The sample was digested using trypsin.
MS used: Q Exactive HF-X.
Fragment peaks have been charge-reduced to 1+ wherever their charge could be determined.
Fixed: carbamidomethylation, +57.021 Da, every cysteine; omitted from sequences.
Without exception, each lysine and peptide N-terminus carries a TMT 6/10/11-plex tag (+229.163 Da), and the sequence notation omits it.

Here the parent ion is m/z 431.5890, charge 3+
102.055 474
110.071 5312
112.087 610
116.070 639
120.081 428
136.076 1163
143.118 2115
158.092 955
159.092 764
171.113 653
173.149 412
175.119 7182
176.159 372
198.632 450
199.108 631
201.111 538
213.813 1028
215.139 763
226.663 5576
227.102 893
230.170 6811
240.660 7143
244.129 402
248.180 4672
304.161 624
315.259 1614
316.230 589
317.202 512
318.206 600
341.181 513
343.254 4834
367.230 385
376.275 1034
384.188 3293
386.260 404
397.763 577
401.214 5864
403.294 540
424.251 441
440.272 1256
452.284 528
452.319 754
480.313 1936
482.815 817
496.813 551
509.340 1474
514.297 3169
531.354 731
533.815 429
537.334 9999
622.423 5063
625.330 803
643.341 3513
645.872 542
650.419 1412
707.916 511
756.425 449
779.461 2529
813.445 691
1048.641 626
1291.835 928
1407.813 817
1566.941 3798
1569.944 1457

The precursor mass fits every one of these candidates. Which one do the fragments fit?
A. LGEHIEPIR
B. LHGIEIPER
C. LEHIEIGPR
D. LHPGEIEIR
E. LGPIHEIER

Choose B, LHGIEIPER. Number of matched b and y ions: 4 for A, 14 for B, 2 for C, 5 for D and 3 for E.

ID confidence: 0.99
Marked peaks: 102.055 immonium E, 110.071 immonium H, 112.087 immonium R-NH3, 143.118 internal GI-CO, 158.092 y1-NH3, 171.113 internal GI, 175.119 y1, 199.108 internal PE-CO, 201.111 y3²⁺, 227.102 internal PE, 230.170 intact tag, 240.660 b2²⁺, 304.161 y2, 315.259 a1, 343.254 b1, 384.188 y3-NH3, 401.214 y3, 452.319 a2, 480.313 b2, 509.340 a3, 514.297 y4, 537.334 b3, 622.423 a4, 625.330 y5-H2O, 643.341 y5, 650.419 b4, 756.425 y6, 779.461 b5, 813.445 y7